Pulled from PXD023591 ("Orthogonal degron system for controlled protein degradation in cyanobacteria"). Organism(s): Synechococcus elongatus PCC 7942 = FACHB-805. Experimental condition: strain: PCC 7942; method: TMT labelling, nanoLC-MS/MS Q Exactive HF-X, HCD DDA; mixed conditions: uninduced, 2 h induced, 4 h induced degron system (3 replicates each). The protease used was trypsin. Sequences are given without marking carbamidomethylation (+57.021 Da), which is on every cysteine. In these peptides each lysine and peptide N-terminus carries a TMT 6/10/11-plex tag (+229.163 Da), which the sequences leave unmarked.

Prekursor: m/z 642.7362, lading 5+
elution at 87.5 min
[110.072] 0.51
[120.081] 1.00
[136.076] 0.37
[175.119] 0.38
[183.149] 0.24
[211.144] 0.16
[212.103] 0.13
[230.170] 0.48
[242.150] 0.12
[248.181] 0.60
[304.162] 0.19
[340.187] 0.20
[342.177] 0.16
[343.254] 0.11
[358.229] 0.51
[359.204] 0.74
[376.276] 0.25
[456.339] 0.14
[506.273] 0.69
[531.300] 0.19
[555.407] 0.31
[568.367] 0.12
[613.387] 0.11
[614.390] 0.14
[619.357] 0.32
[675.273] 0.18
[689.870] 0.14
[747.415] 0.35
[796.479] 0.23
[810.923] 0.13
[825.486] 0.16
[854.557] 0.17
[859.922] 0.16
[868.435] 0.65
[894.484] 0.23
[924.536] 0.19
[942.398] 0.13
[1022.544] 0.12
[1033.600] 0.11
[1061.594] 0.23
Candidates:
#1 QPLLDQHPYGAGNDPLEIQFGAIFPSR (0.99)
Mods: only the fixed ones
Theoretical neutral mass: 3208.6508 Da
Error: -1.9 ppm
Share of listed intensity explained: 77%
Bond coverage: 15 of 26
Protein match: Phycobiliprotein ApcE (apcE, P28035)
Location: 445-471
Order not fixed by the main ion series: P2-L3, L4-D5, P8-G10, A11-N13, P15-I18, G21-A22, P25-S26
Identified fragments:
120.081,immonium F
359.204,y3
506.273,y4
868.435,b14 2+
358.229,b1
110.072,immonium H
230.170,tag ion
175.119,y1
136.076,immonium Y
747.415,y7
619.357,y5
183.149,int PL-CO
894.484,y8
796.479,b5
1061.594,b7
340.187,int PLE
531.300,b7 2+
924.536,b6
211.144,int PL
342.177,y3-NH3
859.922,b14-NH3 2+
689.870,b10 2+
810.923,b13 2+
1022.544,y9
568.367,b3
242.150,int IQ
1033.600,a7